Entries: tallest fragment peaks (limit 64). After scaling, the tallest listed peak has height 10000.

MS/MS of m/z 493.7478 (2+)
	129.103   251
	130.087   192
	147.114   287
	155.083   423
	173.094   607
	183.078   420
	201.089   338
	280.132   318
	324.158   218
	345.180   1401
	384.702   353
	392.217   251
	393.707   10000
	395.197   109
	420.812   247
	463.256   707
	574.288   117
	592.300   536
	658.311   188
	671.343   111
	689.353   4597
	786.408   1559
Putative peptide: EAPPEAGSTK
Reliability: secure
Could also be: none close
Modified residues: none | Theoretical neutral mass: 985.4716 Da | Error: +9.5 ppm | Explained intensity: 96% | Precursor neutral mass: 985.481 Da | Residues the ladder does not order: E1-A2, G7-T9
Marked peaks:
| m/z | ion |
|---|---|
| 393.707 | y8²⁺ |
| 689.353 | y7 |
| 786.408 | y8 |
| 345.180 | y7²⁺ |
| 463.256 | y5 |
| 173.094 | a2 |
| 592.300 | y6 |
| 183.078 | b2-H2O |
| 384.702 | y8-H2O²⁺ |
| 201.089 | b2 |
| 280.132 | b3-H2O |
| 147.114 | y1 |
| 392.217 | y4 |
| 129.103 | y1-H2O |
| 324.158 | int PPE |
| 130.087 | y1-NH3 |
| 574.288 | y6-H2O |
| 671.343 | y7-H2O |
| 395.197 | b4 |

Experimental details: The biological material was derived from Homo sapiens. MS/MS fragmentation: HCD.